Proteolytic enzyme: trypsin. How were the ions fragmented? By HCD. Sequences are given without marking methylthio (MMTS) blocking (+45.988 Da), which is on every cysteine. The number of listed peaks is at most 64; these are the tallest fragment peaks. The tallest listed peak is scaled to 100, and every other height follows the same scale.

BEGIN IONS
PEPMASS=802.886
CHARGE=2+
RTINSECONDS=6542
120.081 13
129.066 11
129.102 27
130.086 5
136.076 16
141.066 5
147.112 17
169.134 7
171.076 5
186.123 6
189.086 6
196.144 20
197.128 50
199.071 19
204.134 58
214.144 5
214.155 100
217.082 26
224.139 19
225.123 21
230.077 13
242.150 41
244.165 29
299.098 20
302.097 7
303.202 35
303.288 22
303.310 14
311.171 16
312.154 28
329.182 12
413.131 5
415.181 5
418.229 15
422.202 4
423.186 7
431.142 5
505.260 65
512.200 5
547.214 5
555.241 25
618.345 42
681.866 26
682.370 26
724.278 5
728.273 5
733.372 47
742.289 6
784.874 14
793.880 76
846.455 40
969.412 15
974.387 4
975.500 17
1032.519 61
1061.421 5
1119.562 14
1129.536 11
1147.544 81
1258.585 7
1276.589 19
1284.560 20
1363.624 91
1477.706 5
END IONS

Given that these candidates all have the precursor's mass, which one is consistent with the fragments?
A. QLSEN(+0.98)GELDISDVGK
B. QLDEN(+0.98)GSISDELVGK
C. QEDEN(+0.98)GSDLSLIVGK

A fits best.

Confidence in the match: 0.99
Ions assigned:
- y1-H2O+, 129.10
- y1-NH3+, 130.09
- y1+, 147.11
- y2-H2O+, 186.12
- SE-CO internal, 189.09
- SE-H2O internal, 199.07
- y2+, 204.13
- a2+, 214.16
- SE internal, 217.08
- b2-H2O+, 224.14
- b2-NH3+, 225.12
- b2+, 242.15
- EN(+0.98)G internal, 302.10
- y3+, 303.20
- b3-H2O+, 311.17
- b3-NH3+, 312.15
- b3+, 329.18
- N(+0.98)GEL internal, 415.18
- y4+, 418.23
- EN(+0.98)GE internal, 431.14
- y5+, 505.26
- b5-H2O+, 555.24
- y6+, 618.35
- y7+, 733.37
- b7-NH3+, 742.29
- precursor-H2O++, 793.88
- y8+, 846.46
- b9-H2O+, 969.41
- y9+, 975.50
- y10+, 1032.52
- y11-H2O+, 1129.54
- y11+, 1147.54
- y12-H2O+, 1258.59
- y12+, 1276.59
- b12-H2O+, 1284.56
- y13+, 1363.62